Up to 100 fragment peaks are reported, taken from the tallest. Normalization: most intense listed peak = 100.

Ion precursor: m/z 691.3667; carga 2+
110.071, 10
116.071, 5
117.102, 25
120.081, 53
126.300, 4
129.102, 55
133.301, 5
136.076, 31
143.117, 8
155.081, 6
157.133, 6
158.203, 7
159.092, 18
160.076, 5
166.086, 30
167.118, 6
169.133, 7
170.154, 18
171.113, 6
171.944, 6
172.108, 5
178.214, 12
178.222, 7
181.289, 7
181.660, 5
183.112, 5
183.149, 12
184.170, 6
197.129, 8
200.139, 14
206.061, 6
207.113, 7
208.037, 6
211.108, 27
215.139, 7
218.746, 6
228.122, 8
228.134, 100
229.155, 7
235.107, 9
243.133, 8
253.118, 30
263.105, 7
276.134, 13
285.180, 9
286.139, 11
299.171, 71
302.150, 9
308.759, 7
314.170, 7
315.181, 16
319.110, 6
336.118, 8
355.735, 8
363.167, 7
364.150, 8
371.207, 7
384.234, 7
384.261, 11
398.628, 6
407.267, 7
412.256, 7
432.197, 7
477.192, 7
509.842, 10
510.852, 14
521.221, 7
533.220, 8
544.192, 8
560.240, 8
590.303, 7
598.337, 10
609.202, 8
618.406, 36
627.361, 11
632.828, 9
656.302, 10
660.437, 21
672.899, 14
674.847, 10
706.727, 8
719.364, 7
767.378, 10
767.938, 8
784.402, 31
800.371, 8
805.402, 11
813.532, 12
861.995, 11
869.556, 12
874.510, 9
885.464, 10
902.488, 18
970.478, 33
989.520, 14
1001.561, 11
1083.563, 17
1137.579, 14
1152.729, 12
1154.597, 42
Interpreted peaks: 166.09 (y1), 253.12 (y2), 656.30 (y5), 784.40 (y6), 970.48 (y7), 1083.56 (y8), 1154.60 (y9), 228.13 (b2), 299.17 (b3), 412.26 (b4), 598.34 (b5), 1001.56 (b8), 235.11 (y2-H2O), 363.17 (y3-H2O), 364.15 (y3-NH3), 767.38 (y6-NH3), 1137.58 (y9-NH3), 632.83 (y10-H2O^2), 211.11 (b2-NH3), 200.14 (a2), 384.26 (a4), 276.13 (internal QF), 315.18 (internal WK), 371.21 (internal ALW), 120.08 (immonium F), 159.09 (immonium W)
Peptide call: VQALWKQFQSF
Conf.: 0.99
Mods: none
Formula: C67H96N16O16
Precursor error: -0.1 ppm
Explained intensity: 45%
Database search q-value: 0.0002
Protein: Interleukin-32 (IL32, P24001)

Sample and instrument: Derived from Homo sapiens. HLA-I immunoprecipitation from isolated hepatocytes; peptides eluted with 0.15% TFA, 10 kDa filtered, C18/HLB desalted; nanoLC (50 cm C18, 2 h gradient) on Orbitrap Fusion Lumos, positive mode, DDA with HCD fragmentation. The sample: extract: HLA-I bound peptides (immunoprecipitation). Digestion enzyme: none used. The spectra come from Orbitrap Fusion Lumos, and fragmentation was by HCD.